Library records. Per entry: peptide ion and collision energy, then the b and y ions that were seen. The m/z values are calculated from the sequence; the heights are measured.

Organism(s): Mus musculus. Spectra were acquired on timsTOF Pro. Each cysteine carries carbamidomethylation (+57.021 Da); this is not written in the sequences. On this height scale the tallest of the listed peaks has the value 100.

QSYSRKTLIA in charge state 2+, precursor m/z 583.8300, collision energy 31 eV
379.16=100.00 [b3]
622.29=85.50 [b5]
701.47=96.78 [y6]
750.39=66.11 [b6]
788.50=87.11 [y7]
851.44=58.06 [b7]
951.56=85.50 [y8]
964.52=14.51 [b8]
1038.59=74.17 [y9]

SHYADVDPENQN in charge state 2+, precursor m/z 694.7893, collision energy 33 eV
375.16=30.96 [y3]
388.16=61.91 [b3]
459.20=58.06 [b4]
504.20=39.36 [y4]
574.23=40.65 [b5]
601.26=58.06 [y5]
673.29=60.01 [b6]
716.28=61.28 [y6]
788.32=100.00 [b7]
815.35=34.20 [y7]
885.37=40.65 [b8]
930.38=26.44 [y8]
1001.42=18.07 [y9]
1014.42=39.36 [b9]

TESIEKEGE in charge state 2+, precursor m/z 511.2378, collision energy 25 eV
318.13=6.49 [b3]
334.12=44.34 [y3]
462.22=47.56 [y4]
560.26=25.42 [b5]
591.26=61.08 [y5]
688.35=11.35 [b6]
704.35=29.74 [y6]
791.38=100.00 [y7]
817.39=17.83 [b7]
874.42=25.95 [b8]
920.42=39.99 [y8]

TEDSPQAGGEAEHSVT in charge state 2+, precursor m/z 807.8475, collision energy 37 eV
346.12=63.13 [b3]
433.16=44.73 [b4]
443.22=64.45 [y4]
572.27=93.41 [y5]
643.30=98.68 [y6]
658.27=78.96 [b6]
729.30=77.64 [b7]
786.33=57.91 [b8]
829.37=40.80 [y8]
886.39=100.00 [y9]
957.43=26.32 [y10]
972.39=43.43 [b10]
1043.43=26.32 [b11]
1085.49=52.64 [y11]

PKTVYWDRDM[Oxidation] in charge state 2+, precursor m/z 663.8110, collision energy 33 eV
327.20=100.00 [b3]
426.27=49.58 [b4]
437.18=33.62 [y3]
552.21=38.65 [y4]
589.33=34.45 [b5]
738.29=42.85 [y5]
775.41=9.24 [b6]
890.44=25.22 [b7]
901.35=69.73 [y6]
1000.42=36.96 [y7]
1101.47=42.02 [y8]